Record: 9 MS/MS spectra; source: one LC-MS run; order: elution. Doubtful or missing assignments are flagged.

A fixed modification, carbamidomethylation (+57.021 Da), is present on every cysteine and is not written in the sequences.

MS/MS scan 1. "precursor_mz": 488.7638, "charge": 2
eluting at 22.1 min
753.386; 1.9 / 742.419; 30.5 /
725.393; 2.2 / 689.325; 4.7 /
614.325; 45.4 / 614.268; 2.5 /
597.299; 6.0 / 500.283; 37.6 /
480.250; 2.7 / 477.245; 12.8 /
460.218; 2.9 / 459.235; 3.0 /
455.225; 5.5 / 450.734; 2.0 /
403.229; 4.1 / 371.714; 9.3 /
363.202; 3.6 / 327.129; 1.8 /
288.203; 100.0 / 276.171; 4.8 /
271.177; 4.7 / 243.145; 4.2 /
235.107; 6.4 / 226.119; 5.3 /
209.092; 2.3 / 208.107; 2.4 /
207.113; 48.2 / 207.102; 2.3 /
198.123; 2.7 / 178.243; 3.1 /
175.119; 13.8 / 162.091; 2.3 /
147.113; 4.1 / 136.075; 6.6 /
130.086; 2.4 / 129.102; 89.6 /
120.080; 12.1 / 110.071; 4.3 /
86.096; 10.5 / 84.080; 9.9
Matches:
1. SFKNPDIR, 0.99
Annotated peaks:
- 288.203: y2
- 207.113: a2
- 614.325: y5
- 500.283: y4
- 742.419: y6
- 175.119: y1
- 477.245: b4
- 120.080: imm(F)
- 86.096: imm(L/I)
- 84.080: imm(K-NH3)
- 371.714: y6^2
- 235.107: b2
- 597.299: y5-NH3
- 455.225: internal KNPD
- 276.171: internal FK
- 689.325: b6
- 271.177: y2-NH3
- 243.145: internal KN
- 403.229: y3
- 363.202: b3
- 459.235: b4-H2O
- 460.218: b4-NH3
- 480.250: p-NH3^2
- 725.393: y6-NH3
- 327.129: internal NPD

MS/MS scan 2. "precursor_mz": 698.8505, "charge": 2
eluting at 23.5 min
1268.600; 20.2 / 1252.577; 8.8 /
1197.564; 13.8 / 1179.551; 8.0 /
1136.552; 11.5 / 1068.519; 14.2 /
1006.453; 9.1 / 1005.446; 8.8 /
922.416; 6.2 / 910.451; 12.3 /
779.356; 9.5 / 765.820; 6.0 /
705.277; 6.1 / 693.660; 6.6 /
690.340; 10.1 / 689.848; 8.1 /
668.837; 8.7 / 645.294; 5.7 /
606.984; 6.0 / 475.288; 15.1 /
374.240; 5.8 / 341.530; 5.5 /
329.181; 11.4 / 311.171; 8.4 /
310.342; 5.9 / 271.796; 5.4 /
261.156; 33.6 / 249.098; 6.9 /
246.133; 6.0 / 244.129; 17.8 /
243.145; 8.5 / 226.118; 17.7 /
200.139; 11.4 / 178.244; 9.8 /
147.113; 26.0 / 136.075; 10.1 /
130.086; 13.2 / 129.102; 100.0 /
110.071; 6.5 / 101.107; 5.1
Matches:
1. KAEGTYEE[+14.0157]TLNK, 0.85
2. KAEGTYE[+14.0157]ETLNK, 0.05
Annotated peaks (best match):
- 129.102: y1-H2O
- 261.156: y2
- 147.113: y1
- 1268.600: y11
- 244.129: y2-NH3
- 475.288: y4
- 1068.519: y9
- 1197.564: y10
- 130.086: y1-NH3
- 910.451: y7
- 1136.552: b10
- 200.139: b2
- 329.181: b3
- 690.340: p-NH3^2
- 136.075: imm(Y)
- 779.356: b7
- 1006.453: b9-H2O 13C
- 1005.446: b9-H2O
- 243.145: y2-H2O
- 311.171: b3-H2O
- 689.848: p-H2O^2
- 1179.551: y10-H2O
- 922.416: b8
- 374.240: y3
- 101.107: a1

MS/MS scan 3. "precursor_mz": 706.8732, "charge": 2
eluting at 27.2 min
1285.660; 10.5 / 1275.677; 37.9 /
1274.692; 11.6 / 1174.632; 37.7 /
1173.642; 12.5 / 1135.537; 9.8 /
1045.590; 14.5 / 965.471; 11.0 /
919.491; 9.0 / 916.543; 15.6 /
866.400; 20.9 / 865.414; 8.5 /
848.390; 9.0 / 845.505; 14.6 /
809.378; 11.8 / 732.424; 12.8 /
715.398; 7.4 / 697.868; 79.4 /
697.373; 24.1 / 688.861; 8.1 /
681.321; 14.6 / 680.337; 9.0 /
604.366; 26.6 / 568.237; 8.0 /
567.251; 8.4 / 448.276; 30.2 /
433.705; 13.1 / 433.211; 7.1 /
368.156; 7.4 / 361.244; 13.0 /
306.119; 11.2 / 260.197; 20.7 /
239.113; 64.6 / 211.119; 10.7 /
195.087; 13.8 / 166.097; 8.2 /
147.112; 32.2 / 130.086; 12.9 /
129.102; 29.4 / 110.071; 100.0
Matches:
1. HTEQ[+0.9840]ALQGVSTLK, 0.99
Annotated peaks:
- 110.071: imm(H)
- 697.868: p-H2O^2
- 239.113: b2
- 1275.677: y12
- 1174.632: y11
- 147.112: y1
- 448.276: y4
- 129.102: y1-H2O
- 604.366: y6
- 866.400: b8
- 260.197: y2
- 916.543: y9
- 681.321: b6
- 845.505: y8
- 1045.590: y10
- 433.705: b8^2
- 361.244: y3
- 130.086: y1-NH3
- 732.424: y7
- 809.378: b7
- 965.471: b9
- 211.119: a2
- 1135.537: b11-H2O
- 848.390: b8-H2O
- 568.237: b5
- 368.156: b3
- 715.398: y7-NH3

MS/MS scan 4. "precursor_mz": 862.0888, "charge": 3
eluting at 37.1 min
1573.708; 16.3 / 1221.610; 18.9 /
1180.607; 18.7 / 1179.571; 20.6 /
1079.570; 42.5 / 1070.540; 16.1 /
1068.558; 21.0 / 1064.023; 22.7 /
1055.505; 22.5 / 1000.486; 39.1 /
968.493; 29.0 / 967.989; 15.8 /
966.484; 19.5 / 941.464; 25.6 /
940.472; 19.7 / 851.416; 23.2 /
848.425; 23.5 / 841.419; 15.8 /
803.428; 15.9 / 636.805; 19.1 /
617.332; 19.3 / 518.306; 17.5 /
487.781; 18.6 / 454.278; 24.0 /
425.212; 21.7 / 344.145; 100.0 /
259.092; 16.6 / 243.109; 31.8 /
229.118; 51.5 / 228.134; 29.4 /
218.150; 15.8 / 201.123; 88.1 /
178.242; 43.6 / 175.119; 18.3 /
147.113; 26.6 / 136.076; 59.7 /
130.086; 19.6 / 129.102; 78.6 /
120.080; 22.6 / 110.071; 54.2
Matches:
1. VEDIQNQVEEALM[+15.9949]KEGHYHVAK via the M+1 peak, 0.90
Annotated peaks:
- 344.145: b3
- 201.123: a2
- 129.102: y1-H2O
- 136.076: imm(Y)
- 110.071: imm(H)
- 229.118: b2
- 243.109: internal QN
- 228.134: internal QV
- 147.113: y1
- 454.278: y4
- 1064.023: y18^2
- 1055.505: b9
- 1068.558: y9
- 940.472: y8
- 130.086: y1-NH3
- 259.092: internal EE
- 218.150: y2

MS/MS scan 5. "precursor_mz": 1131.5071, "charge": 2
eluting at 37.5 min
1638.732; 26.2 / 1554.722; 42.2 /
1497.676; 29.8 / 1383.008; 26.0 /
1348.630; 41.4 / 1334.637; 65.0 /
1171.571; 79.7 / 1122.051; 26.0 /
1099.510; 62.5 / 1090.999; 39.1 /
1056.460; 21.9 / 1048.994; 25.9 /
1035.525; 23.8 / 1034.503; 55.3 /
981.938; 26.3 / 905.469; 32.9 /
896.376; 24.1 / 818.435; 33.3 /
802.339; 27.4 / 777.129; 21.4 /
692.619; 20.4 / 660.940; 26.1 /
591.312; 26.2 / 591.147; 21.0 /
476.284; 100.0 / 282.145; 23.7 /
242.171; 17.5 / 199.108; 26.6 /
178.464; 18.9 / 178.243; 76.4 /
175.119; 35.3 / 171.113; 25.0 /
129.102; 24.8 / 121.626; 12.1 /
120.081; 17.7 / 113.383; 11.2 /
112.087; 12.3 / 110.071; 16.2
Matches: unidentified

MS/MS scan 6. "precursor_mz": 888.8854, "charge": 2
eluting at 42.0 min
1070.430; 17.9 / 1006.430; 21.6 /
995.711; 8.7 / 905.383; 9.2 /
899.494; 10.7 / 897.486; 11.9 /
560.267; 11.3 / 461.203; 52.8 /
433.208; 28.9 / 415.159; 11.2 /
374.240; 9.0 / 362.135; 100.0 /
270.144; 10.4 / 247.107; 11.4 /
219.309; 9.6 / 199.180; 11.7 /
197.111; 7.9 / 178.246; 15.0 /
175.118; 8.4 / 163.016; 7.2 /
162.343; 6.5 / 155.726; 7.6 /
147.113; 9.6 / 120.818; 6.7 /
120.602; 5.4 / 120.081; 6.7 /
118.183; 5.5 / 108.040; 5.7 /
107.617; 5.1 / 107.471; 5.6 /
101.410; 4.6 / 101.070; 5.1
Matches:
1. [+26.0157]-YGDVFVTTEDGSM[+15.9949]GEK, 0.40
2. another sequence or form, 0.60
Annotated peaks:
- 362.135: b3
- 461.203: b4
- 433.208: a4
- 1006.430: y10-CH4SO
- 1070.430: y10
- 247.107: b2
- 560.267: y6-CH4SO
- 147.113: y1
- 905.383: y9-CH4SO
- 120.081: imm(F)

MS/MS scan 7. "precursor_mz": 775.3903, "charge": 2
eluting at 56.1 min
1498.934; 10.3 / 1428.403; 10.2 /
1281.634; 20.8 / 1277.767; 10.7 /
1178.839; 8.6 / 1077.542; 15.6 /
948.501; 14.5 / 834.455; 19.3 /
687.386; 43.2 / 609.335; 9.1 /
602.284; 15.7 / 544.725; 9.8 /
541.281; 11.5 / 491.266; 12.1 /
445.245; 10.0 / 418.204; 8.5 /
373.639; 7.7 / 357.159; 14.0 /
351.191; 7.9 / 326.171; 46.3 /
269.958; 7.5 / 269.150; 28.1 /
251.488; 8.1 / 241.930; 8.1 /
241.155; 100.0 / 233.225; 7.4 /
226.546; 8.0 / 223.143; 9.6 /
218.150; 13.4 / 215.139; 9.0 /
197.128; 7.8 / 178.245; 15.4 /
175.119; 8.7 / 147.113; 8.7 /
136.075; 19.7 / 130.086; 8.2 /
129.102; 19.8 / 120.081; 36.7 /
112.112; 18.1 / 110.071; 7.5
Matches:
1. [+26.0157]-ELGFENFPVCIAK, 0.90
Annotated peaks:
- 241.155: a2
- 326.171: b3
- 687.386: y6
- 120.081: imm(F)
- 269.150: b2
- 1281.634: y11
- 129.102: y1-H2O
- 834.455: y7
- 602.284: b5
- 1077.542: y9
- 948.501: y8
- 357.159: internal PVC
- 218.150: y2
- 491.266: y4
- 541.281: internal PVCIA
- 147.113: y1
- 130.086: y1-NH3
- 197.128: internal PV

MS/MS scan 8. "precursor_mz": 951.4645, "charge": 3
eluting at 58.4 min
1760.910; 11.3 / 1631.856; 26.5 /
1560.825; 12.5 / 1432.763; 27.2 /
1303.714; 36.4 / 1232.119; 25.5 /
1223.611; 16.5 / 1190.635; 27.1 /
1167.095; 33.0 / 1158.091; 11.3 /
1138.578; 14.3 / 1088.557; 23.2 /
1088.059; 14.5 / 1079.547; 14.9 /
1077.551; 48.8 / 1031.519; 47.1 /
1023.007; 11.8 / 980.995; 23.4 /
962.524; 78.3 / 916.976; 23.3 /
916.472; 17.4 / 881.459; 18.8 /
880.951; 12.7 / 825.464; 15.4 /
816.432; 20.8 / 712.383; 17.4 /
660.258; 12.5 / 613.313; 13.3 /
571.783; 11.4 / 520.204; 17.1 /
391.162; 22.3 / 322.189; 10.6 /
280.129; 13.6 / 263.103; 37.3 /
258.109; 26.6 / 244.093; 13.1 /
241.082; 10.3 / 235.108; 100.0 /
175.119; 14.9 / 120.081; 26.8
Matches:
1. DFQEGTLTEAEAQELIDHIVM[+31.9898]KFR, 0.80
2. another sequence or form, 0.20
Annotated peaks:
- 235.108: a2
- 962.524: y7
- 1077.551: y8
- 1031.519: y17^2
- 263.103: b2
- 1303.714: y10
- 1167.095: y20^2
- 1432.763: y11
- 1190.635: y9
- 120.081: imm(F)
- 258.109: internal QE
- 1631.856: y13
- 980.995: y16^2
- 916.976: y15^2 13C
- 1088.557: y18^2 13C
- 391.162: b3
- 816.432: y13^2
- 881.459: y14^2 13C
- 916.472: y15^2
- 712.383: y5
- 520.204: b4
- 825.464: y6
- 1079.547: y18-NH3^2
- 175.119: y1
- 1088.059: y18^2
- 1138.578: y19^2
- 613.313: y4
- 880.951: y14^2
- 660.258: b6-H2O
- 1560.825: y12
- 1023.007: y17-NH3^2
- 1158.091: y20-H2O^2
- 1760.910: y14
- 322.189: y2

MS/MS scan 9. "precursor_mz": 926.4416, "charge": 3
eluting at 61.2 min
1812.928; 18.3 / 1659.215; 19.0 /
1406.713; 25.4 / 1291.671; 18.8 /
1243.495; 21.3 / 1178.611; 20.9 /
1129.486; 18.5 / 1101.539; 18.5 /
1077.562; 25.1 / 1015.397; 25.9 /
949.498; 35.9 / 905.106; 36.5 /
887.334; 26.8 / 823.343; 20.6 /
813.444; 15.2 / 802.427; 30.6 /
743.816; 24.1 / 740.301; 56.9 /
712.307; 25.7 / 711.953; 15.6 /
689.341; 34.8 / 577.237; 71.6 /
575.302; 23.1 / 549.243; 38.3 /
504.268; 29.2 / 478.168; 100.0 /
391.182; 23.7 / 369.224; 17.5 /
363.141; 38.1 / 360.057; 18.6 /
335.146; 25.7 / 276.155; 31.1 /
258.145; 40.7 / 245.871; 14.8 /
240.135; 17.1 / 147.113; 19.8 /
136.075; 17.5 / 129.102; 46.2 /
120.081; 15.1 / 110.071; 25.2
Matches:
1. [-18.0106]-ENHDVYM[+15.9949]QLDKDLTQFLNALDEK, 0.75
2. another sequence or form, 0.25
Annotated peaks:
- 478.168: b4
- 577.237: b5
- 740.301: b6
- 129.102: y1-H2O
- 258.145: y2-H2O
- 549.243: a5
- 363.141: b3
- 905.106: p-CH4SO^3
- 949.498: y8
- 689.341: y6
- 276.155: y2
- 802.427: y7
- 504.268: y4
- 887.334: b7
- 1015.397: b8
- 335.146: a3
- 712.307: a6
- 1406.713: y12
- 110.071: imm(H)
- 1077.562: y9
- 743.816: b12^2
- 391.182: y3
- 575.302: y5
- 1243.495: b10
- 1178.611: y10
- 147.113: y1
- 136.075: imm(Y)
- 120.081: imm(F)

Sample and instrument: Derived from Prevotella intermedia ATCC 25611 = DSM 20706. Recorded for this sample: strain: ATCC 25611; medium: brain-heart infusion and tryptic soy broth with hemin, vitamin K and cysteine; time: 24 h growth. The peptides come from proteins digested with trypsin. Instrument | Orbitrap Fusion Lumos.